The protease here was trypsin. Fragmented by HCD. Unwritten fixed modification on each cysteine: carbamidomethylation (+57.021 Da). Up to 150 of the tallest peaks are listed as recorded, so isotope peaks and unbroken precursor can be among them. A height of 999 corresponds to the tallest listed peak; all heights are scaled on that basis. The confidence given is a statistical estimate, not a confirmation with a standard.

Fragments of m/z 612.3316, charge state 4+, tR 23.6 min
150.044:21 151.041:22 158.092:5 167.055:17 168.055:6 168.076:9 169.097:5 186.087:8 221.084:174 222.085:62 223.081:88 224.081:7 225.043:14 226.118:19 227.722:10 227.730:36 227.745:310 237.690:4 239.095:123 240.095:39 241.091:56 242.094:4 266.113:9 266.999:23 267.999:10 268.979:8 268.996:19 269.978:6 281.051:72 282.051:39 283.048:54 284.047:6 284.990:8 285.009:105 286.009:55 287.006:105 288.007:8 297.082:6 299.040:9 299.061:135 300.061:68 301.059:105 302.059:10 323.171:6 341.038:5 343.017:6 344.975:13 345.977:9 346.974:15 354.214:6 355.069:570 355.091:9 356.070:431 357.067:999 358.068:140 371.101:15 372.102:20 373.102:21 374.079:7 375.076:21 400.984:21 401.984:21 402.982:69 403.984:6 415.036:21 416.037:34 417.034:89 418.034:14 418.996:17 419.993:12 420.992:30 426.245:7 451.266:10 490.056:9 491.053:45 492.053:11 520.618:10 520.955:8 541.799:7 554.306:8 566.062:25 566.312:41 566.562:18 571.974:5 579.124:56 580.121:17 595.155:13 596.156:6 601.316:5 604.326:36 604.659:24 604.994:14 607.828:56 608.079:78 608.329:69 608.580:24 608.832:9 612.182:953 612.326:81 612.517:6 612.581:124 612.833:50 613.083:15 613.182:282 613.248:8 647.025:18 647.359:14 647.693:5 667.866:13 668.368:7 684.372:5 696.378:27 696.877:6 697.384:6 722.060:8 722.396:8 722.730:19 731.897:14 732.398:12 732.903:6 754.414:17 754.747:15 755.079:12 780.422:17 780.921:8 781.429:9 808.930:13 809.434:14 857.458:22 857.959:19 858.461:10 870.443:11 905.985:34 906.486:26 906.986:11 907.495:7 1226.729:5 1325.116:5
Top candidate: QGPPQKPPGPAGPIRQASQAGPGPR
Reliability: fairly high, 90%
Bonds covered: 12 of 24 | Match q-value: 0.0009 | Measured neutral mass: 2445.297 Da | Order taken from the database: Q1-G2, P4-Q5, P13-Q19, A20-G21, P22-R25
Interpreted peaks:
426.245	y4
554.306	y6
667.866	y13++
696.378	y14++
731.897	y15++
780.422	y16++
520.618	y16+++
808.930	y17++
857.458	y18++
571.974	y18+++
905.985	y19++
604.326	y19+++
647.025	y20+++
722.060	y22+++
541.799	y22++++
754.414	y23+++
566.062	y23++++
186.087	b2
168.076	b2-H2O
266.113	b3-NH3
870.443	b9-NH3
158.092	a2
607.828	precursor-H2O++++
608.079	precursor-NH3++++
612.326	precursor++++
520.955	y16+++ isotope
566.312	y23++++ isotope
566.562	y23++++ 2nd isotope
604.659	y19+++ isotope
604.994	y19+++ 2nd isotope
608.329	precursor-NH3++++ isotope
608.580	precursor-NH3++++ 2nd isotope
608.832	precursor-NH3++++ 3rd isotope
612.581	precursor++++ isotope
612.833	precursor++++ 2nd isotope
613.083	precursor++++ 3rd isotope
647.359	y20+++ isotope
647.693	y20+++ 2nd isotope
668.368	y13++ isotope
696.877	y14++ isotope
697.384	y14++ 2nd isotope
722.396	y22+++ isotope
722.730	y22+++ 2nd isotope
732.398	y15++ isotope
732.903	y15++ 2nd isotope
754.747	y23+++ isotope
755.079	y23+++ 2nd isotope
780.921	y16++ isotope
781.429	y16++ 2nd isotope
809.434	y17++ isotope
857.959	y18++ isotope
858.461	y18++ 2nd isotope
906.486	y19++ isotope
906.986	y19++ 2nd isotope
907.495	y19++ 3rd isotope